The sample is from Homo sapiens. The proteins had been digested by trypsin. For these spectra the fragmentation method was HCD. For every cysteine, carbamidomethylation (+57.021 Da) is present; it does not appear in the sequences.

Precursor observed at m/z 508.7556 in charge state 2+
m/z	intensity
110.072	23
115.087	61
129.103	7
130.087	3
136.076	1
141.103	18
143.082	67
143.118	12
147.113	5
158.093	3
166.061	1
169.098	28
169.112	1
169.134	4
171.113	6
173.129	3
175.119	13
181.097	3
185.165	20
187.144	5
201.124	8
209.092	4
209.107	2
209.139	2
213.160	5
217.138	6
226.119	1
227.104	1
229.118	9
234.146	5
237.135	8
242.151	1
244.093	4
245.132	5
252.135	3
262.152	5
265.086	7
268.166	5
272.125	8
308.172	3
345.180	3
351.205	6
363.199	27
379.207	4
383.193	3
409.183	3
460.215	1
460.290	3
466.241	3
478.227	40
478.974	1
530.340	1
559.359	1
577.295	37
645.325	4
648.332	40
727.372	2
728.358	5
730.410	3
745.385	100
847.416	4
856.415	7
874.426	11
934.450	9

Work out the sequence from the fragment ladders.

With m/z 508.7556 and charge 2+, the precursor has a neutral mass of 1015.497 Da.

We read the y series from the C-terminus, starting from water plus a proton (19.018):
y1 175.119: +156.101 = R
y2 262.152: +87.033 = S
y3 363.199: +101.047 = T
y4 478.227: +115.028 = D
y5 577.295: +99.068 = V
y6 648.332: +71.037 = A
y7 745.385: +97.053 = P
y8 874.426: +129.041 = E
Mass difference, last y ion to MH+: 142.08 = a mass that would fit A + A

We read the b series from the N-terminus, starting from a proton (1.007):
b 143.082: +142.075 = a mass that would fit A + A
b 272.125: +129.043 = E

From these steps alone: {142.075}EPAVDTSR.

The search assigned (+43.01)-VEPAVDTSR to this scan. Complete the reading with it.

(+43.01)-V weighs 142.074, for the gap of 142.075.
The whole peptide comes to 1015.493 Da, against 1015.497 measured.

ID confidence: 99%
Ions assigned: y(1) at 175.119; y(2) at 262.152; y(3) at 363.199; y(4) at 478.227; y(5) at 577.295; y(6) at 648.332; y(7) at 745.385; y(8) at 874.426; b(1) at 143.082; b(2) at 272.125; y(1)-NH3 at 158.093; y(4)-H2O at 460.215; y(7)-H2O at 727.372; y(7)-NH3 at 728.358; y(8)-H2O at 856.415; a(1) at 115.087; PA-CO internal at 141.103; AV-CO internal at 143.118; PA internal at 169.098; AV internal at 171.113; EP-H2O internal at 209.092; EP internal at 227.104; PAV internal at 268.166; PAVD internal at 383.193